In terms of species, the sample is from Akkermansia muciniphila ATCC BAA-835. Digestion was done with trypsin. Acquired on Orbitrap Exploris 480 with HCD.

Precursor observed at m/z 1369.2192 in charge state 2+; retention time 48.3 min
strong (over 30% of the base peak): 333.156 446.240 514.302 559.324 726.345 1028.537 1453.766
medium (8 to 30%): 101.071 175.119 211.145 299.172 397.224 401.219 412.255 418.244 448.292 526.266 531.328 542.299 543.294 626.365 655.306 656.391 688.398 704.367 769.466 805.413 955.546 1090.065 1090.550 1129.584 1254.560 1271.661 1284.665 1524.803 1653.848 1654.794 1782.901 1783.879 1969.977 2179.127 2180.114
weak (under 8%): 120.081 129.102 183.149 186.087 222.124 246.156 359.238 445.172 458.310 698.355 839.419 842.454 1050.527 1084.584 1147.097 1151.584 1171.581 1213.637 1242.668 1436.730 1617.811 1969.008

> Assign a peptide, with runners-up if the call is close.
FGQLLPIWEEAPNLTPQDTEVLAR (0.99)

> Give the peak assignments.
175.119 y1 | 246.156 y2 | 359.238 y3 | 458.310 y4 | 688.398 y6 | 1028.537 y9 | 1129.584 y10 | 1242.668 y11 | 1453.766 y13 | 1524.803 y14 | 1653.848 y15 | 1782.901 y16 | 2179.127 y19 | 1090.065 y19++ | 333.156 b3 | 446.240 b4 | 559.324 b5 | 769.466 b7 | 955.546 b8 | 1084.584 b9 | 1213.637 b10 | 1284.665 b11 | 1436.730 y13-NH3 | 542.299 b5-NH3 | 418.244 a4 | 531.328 a5 | 183.149 int LP-CO | 186.087 int GQ | 211.145 int LP | 299.172 int GQL | 397.224 int PIW | 412.255 int GQLL | 445.172 int WEE | 526.266 int PIWE | 655.306 int PIWEE | 726.345 int PIWEEA | 101.071 Imm-Q | 120.081 Imm-F | 2180.114 y19 iso1

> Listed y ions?
y1, y2, y3, y4, y6, y9, y10, y11, y13, y14, y15, y16 and y19.

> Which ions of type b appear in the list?
b3, b4, b5, b7, b8, b9, b10 and b11.

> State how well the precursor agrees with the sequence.
The deviation from the calculated m/z of 1369.2134 is +4.2 ppm.